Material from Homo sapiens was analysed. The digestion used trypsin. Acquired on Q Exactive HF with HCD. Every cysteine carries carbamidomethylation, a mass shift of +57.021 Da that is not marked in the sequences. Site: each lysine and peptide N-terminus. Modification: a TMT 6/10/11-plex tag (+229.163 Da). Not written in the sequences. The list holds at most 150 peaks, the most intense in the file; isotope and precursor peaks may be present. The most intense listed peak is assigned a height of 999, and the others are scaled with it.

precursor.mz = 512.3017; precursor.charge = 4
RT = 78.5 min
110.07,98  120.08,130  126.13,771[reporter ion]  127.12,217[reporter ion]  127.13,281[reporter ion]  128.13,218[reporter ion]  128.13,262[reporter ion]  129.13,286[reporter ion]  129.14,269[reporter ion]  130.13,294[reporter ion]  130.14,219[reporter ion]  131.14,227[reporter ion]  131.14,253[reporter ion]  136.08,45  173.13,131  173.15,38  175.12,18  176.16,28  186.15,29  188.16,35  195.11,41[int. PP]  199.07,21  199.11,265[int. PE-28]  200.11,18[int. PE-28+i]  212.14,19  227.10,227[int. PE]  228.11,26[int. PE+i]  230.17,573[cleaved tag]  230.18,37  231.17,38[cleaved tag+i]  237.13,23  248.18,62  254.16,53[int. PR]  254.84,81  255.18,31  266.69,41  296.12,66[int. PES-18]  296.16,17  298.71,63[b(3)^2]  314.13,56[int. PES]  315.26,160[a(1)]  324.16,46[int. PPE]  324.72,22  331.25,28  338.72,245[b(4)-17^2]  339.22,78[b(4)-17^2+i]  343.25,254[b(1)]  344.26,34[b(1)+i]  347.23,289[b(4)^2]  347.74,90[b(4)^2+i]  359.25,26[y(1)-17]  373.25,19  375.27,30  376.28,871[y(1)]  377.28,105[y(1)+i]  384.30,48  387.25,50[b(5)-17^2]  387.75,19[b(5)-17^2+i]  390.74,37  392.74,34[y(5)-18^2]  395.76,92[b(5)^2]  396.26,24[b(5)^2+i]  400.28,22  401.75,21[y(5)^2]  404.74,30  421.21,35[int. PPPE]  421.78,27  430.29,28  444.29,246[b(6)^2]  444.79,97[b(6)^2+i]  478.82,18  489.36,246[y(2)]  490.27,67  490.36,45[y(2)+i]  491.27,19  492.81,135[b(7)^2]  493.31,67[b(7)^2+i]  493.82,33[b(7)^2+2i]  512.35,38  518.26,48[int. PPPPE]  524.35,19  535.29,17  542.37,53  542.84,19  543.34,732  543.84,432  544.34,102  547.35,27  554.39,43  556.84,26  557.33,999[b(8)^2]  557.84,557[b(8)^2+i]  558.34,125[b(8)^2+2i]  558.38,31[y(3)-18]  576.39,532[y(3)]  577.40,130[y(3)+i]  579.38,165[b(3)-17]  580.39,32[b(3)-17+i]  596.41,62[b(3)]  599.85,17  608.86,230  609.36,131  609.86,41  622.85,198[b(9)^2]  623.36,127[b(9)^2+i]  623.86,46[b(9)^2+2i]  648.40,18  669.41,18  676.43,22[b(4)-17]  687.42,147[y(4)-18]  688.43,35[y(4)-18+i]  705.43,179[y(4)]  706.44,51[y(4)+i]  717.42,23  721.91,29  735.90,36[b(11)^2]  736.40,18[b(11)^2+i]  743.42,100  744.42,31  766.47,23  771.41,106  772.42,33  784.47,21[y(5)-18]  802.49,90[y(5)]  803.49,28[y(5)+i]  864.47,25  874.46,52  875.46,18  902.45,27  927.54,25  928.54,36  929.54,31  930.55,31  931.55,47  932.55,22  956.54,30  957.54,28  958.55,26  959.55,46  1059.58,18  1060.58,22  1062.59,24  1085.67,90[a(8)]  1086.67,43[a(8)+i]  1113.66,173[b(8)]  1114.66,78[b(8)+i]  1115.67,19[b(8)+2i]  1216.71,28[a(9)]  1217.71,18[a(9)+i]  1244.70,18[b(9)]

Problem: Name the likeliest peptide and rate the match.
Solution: LPRPPPPEMPESLK
How sure: 0.99
Competing matches: none found

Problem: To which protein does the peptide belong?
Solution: Solute carrier family 25 member 3 (SLC25A3, Q00325), residues 342 to 355.